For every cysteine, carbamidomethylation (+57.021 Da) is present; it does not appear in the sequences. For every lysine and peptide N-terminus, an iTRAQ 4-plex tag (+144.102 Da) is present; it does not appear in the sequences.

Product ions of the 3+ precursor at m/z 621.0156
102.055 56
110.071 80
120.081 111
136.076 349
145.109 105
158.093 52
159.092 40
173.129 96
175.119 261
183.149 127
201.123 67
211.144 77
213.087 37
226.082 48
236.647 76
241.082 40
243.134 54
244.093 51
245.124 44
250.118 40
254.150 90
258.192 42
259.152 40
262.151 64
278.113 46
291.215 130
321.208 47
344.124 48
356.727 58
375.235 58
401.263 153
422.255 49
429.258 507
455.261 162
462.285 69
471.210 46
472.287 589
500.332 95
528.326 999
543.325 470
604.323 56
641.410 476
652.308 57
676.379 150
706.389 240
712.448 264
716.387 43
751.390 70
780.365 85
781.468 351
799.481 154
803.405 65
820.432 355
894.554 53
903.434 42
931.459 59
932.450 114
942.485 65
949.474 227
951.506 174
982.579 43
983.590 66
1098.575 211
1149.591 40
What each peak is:
| m/z | ion |
|---|---|
| 175.119 | y1 |
| 262.151 | y2 |
| 375.235 | y3 |
| 472.287 | y4 |
| 236.647 | y4^2 |
| 258.192 | b1 |
| 462.285 | b3 |
| 676.379 | b5 |
| 158.093 | y1-NH3 |
| 245.124 | y2-NH3 |
| 455.261 | y4-NH3 |
| 120.081 | imm F |
| 145.109 | intact tag |
Putative peptide: IGFDVVTLSGAQGPLSR (0.90)
Modified residues: only the fixed ones
Elemental formula: C80[13C]3H137N22[15N]O25
Calculated monoisotopic mass: 1860.0227 Da
Precursor mass error: +1.2 ppm
Share of listed intensity explained: 20%
Bonds covered: 7 of 16
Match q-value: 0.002
From protein: Cancer-related nucleoside-triphosphatase homolog (Ntpcr, Q9CQA9)
Organism: Mus musculus
Neutral mass: 1860.025 Da
Order taken from the database: G2-F3, D4-V5, V6-G13

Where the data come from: Biological source: Mus musculus. Sample conditions: material: sperm; itraq mix: Cmtm4 knockout and wild type. Proteins were digested with trypsin. The experiment used Q Exactive as its mass spectrometer.